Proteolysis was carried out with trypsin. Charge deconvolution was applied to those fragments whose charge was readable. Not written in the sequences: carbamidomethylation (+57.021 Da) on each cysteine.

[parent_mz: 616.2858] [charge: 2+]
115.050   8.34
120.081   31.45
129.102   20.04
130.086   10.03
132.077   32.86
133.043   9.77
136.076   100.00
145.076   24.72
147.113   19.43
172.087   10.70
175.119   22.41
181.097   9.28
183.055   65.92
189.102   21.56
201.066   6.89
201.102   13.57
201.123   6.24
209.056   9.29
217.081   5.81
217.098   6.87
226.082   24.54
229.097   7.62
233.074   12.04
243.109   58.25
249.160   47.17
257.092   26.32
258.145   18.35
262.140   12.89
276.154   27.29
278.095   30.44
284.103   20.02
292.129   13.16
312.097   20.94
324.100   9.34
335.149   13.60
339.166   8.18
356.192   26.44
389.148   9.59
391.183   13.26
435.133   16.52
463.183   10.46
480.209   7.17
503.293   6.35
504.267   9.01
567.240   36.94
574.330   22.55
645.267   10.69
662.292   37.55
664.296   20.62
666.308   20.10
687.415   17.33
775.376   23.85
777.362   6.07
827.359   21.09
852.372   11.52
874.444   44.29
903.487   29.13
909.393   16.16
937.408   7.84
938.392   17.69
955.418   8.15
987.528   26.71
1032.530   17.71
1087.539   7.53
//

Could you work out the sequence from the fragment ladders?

In neutral form, the 2+ precursor at m/z 616.2858 has a mass of 1230.557 Da.

y-ion series, C-terminus onward, starting at 19.018 (water plus a proton):
y1 147.113: +128.095 = K
y2 276.154: +129.041 = E
y3 391.183: +115.029 = D
y4 504.267: +113.084 = L/I
y5 664.296: +160.029 = C(+57.02)
y6 827.359: +163.063 = Y
y7 955.418: +128.059 = Q
Mass difference, last y ion to MH+: 276.15 = possibly L/I + Y (order not shown)

Reading, N- to C-terminus: [gap 276.15]QYCLDEK (unresolved stretches are given as masses). Mass does not tell L from I, so L stands for either.

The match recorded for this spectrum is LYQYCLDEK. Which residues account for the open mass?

LY weighs 276.147, for the gap of 276.15.
The whole peptide comes to 1230.559 Da, against 1230.557 measured.

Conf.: secure, 99%
Fragment ions:
129.102 → y1-H2O
130.086 → y1-NH3
133.043 → C(cam) immonium
136.076 → Y immonium
147.113 → y1
249.160 → a2
258.145 → y2-H2O
276.154 → y2
389.148 → int. CLD
391.183 → y3
504.267 → y4
664.296 → y5
827.359 → y6
937.408 → y7-H2O
955.418 → y7